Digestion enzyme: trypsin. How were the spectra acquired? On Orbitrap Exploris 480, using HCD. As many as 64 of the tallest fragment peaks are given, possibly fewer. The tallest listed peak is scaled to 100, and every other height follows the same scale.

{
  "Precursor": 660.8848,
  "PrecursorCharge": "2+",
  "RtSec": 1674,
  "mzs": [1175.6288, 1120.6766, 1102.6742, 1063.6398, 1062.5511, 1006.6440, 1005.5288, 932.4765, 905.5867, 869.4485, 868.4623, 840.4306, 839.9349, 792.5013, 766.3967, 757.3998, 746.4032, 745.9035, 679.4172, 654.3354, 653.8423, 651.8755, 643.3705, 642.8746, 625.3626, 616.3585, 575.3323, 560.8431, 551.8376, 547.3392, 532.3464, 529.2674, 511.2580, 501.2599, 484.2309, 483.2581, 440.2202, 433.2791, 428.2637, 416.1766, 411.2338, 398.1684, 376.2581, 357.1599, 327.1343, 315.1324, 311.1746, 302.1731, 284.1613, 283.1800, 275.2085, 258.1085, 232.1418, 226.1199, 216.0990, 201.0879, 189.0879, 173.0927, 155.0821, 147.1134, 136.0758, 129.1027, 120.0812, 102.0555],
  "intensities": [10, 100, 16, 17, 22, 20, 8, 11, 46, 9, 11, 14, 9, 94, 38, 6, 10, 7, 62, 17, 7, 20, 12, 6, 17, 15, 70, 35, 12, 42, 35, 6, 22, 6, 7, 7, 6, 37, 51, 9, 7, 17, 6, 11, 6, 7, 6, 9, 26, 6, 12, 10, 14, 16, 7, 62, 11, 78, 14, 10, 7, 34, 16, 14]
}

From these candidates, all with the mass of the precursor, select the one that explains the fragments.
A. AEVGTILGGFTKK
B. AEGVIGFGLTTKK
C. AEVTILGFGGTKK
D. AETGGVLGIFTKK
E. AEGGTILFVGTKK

Choose E, AEGGTILFVGTKK. Count of matched b and y ions: 7 for A, 9 for B, 8 for C, 9 for D and 17 for E.

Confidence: 99%
Fragment annotation:
y1	147.1134
y2	275.2085
y3	376.2581
y4	433.2791
y5	532.3464
y6	679.4172
y7	792.5013
y8	905.5867
y9	1006.6440
y11	1120.6766
y11(2+)	560.8431
y12(2+)	625.3626
b2	201.0879
b3	258.1085
b4	315.1324
b5	416.1766
b6	529.2674
y1-H2O	129.1027
y11-H2O	1102.6742
y11-H2O(2+)	551.8376
y12-H2O(2+)	616.3585
b5-H2O	398.1684
b6-H2O	511.2580
a2	173.0927
precursor-H2O(2+)	651.8755
int GGT	216.0990
immonium E	102.0555
immonium F	120.0812